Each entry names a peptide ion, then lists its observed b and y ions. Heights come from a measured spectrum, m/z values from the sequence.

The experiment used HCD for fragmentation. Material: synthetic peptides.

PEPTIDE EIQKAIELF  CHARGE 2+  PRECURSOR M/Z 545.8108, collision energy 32
> 166.086 100 [y1]
> 243.134 13 [b2]
> 279.170 26 [y2]
> 371.193 6 [b3]
> 499.287 4 [b4]
> 570.325 24 [b5]
> 683.409 21 [b6]
> 720.429 6 [y6]
> 812.451 25 [b7]
> 848.488 8 [y7]
> 925.535 7 [b8]

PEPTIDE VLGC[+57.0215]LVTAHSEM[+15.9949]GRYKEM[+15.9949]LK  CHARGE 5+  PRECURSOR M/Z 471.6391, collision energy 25
> 147.113 7 [y1]
> 213.160 13 [b2]
> 430.212 4 [b4]
> 514.246 25 [y12(3+)]
> 537.925 9 [y13(3+)]
> 543.296 5 [b5]
> 571.608 76 [y14(3+)]
> 604.631 78 [y15(3+)]
> 642.326 100 [y16(3+)]
> 658.820 3 [y10(2+)]
> 695.669 17 [y17(3+)]
> 702.336 11 [y11(2+)]
> 714.676 31 [y18(3+)]
> 770.866 11 [y12(2+)]
> 806.385 4 [y13(2+)]
> 856.908 10 [y14(2+)]

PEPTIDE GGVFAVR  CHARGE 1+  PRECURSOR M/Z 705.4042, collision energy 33
> 175.119 100 [y1]
> 214.119 35 [b3]
> 274.187 13 [y2]
> 345.224 9 [y3]
> 361.187 29 [b4]
> 432.224 79 [b5]
> 492.293 5 [y4]
> 531.293 16 [b6]

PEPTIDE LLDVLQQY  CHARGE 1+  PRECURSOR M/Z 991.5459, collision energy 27
> 182.081 14 [y1]
> 227.175 12 [b2]
> 310.140 30 [y2]
> 342.202 63 [b3]
> 438.198 31 [y3]
> 441.271 100 [b4]
> 551.282 14 [y4]
> 554.355 49 [b5]
> 650.351 4 [y5]
> 682.413 37 [b6]
> 810.472 27 [b7]

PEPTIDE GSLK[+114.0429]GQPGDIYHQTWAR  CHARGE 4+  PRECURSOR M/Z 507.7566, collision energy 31
> 145.061 7 [b2]
> 175.119 6 [y1]
> 246.156 3 [y2]
> 250.645 2 [b4(2+)]
> 279.156 1 [b5(2+)]
> 343.185 2 [b6(2+)]
> 399.704 10 [y6(2+)]
> 432.235 4 [y3]
> 448.555 31 [y11(3+)]
> 481.236 9 [y7(2+)]
> 500.283 10 [b4]
> 533.283 11 [y4]
> 537.778 9 [y8(2+)]
> 557.304 3 [b5]
> 590.961 3 [y14(3+)]
> 595.291 13 [y9(2+)]
> 623.802 35 [y10(2+)]
> 628.655 2 [y15(3+)]
> 661.342 19 [y5]
> 672.328 100 [y11(2+)]
> 685.363 8 [b6]
> 764.868 3 [y13(2+)]
> 798.401 18 [y6]
> 961.464 16 [y7]
> 1074.548 2 [y8]
> 1246.596 2 [y10]

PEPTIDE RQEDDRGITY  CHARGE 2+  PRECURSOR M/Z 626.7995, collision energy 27
> 182.081 10 [y1]
> 283.129 23 [y2]
> 400.686 19 [b6(2+)]
> 414.210 6 [b3]
> 429.197 7 [b7(2+)]
> 485.739 16 [b8(2+)]
> 529.237 91 [b4]
> 536.263 23 [b9(2+)]
> 644.263 45 [b5]
> 724.362 100 [y6]
> 839.389 10 [y7]
> 968.432 7 [y8]
> 1096.491 18 [y9]

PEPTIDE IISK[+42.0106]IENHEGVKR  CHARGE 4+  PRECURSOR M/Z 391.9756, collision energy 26
> 175.119 9 [y1]
> 227.175 8 [b2]
> 230.156 2 [y4(2+)]
> 303.214 3 [y2]
> 363.206 10 [y6(2+)]
> 417.898 10 [y10(3+)]
> 420.228 19 [y7(2+)]
> 446.909 36 [y11(3+)]
> 459.304 15 [y4]
> 484.313 2 [b4]
> 484.604 12 [y12(3+)]
> 484.749 31 [y8(2+)]
> 541.291 100 [y9(2+)]
> 588.346 11 [y5]
> 626.344 22 [y10(2+)]
> 669.860 44 [y11(2+)]
> 725.405 4 [y6]
> 726.402 1 [y12(2+)]
> 839.448 4 [y7]
> 968.491 3 [y8]
> 1081.575 1 [y9]

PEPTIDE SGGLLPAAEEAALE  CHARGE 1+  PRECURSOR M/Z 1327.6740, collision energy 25
> 315.166 10 [b4]
> 428.250 16 [b5]
> 525.303 5 [b6]
> 596.340 13 [b7]
> 661.304 4 [y6]
> 667.377 25 [b8]
> 732.341 3 [y7]
> 796.420 22 [b9]
> 900.431 100 [y9]
> 925.463 27 [b10]
> 996.500 47 [b11]
> 1013.515 13 [y10]
> 1067.537 85 [b12]
> 1180.621 45 [b13]

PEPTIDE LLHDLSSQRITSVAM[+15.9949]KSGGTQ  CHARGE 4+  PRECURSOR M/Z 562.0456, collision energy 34
> 147.076 100 [y1]
> 227.175 13 [b2]
> 240.134 3 [b4(2+)]
> 248.124 13 [y2]
> 362.668 3 [y7(2+)]
> 364.234 57 [b3]
> 398.187 6 [y8(2+)]
> 449.199 6 [y5]
> 479.261 31 [b4]
> 525.788 20 [b9(2+)]
> 556.963 3 [b15(3+)]
> 577.294 29 [y6]
> 582.330 16 [b10(2+)]
> 589.640 3 [y17(3+)]
> 592.345 20 [b5]
> 598.303 9 [y12(2+)]
> 632.854 30 [b11(2+)]
> 676.370 73 [b12(2+)]
> 679.377 11 [b6]
> 724.329 23 [y7]
> 725.904 16 [b13(2+)]
> 761.423 30 [b14(2+)]
> 795.367 19 [y8]
> 827.415 6 [y16(2+)]
> 834.941 11 [b15(2+)]
> 1050.569 4 [b9]

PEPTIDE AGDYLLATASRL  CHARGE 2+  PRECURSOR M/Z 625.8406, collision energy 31
> 129.066 3 [b2]
> 244.093 26 [b3]
> 288.203 3 [y2]
> 375.235 8 [y3]
> 407.156 17 [b4]
> 446.272 17 [y4]
> 520.240 25 [b5]
> 547.320 41 [y5]
> 618.357 98 [y6]
> 633.324 9 [b6]
> 704.361 3 [b7]
> 731.441 100 [y7]
> 844.525 32 [y8]
> 1007.588 5 [y9]
> 1122.615 2 [y10]

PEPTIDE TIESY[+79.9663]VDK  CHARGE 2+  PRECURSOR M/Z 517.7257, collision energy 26
> 147.113 2 [y1]
> 215.139 46 [b2]
> 262.140 4 [y2]
> 344.182 4 [b3]
> 361.208 3 [y3]
> 410.660 2 [y6(2+)]
> 467.202 7 [y7(2+)]
> 604.238 4 [y4]
> 691.270 31 [y5]
> 820.312 100 [y6]
> 933.396 4 [y7]

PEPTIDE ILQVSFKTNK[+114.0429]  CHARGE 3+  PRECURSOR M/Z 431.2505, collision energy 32
> 227.175 31 [b2]
> 261.156 31 [y1]
> 302.674 2 [y4(2+)]
> 355.234 31 [b3]
> 376.208 9 [y5(2+)]
> 419.725 10 [y6(2+)]
> 454.302 4 [b4]
> 469.259 3 [y7(2+)]
> 541.334 2 [b5]
> 604.341 65 [y4]
> 751.410 34 [y5]
> 838.442 100 [y6]
> 937.510 60 [y7]
> 1065.569 3 [y8]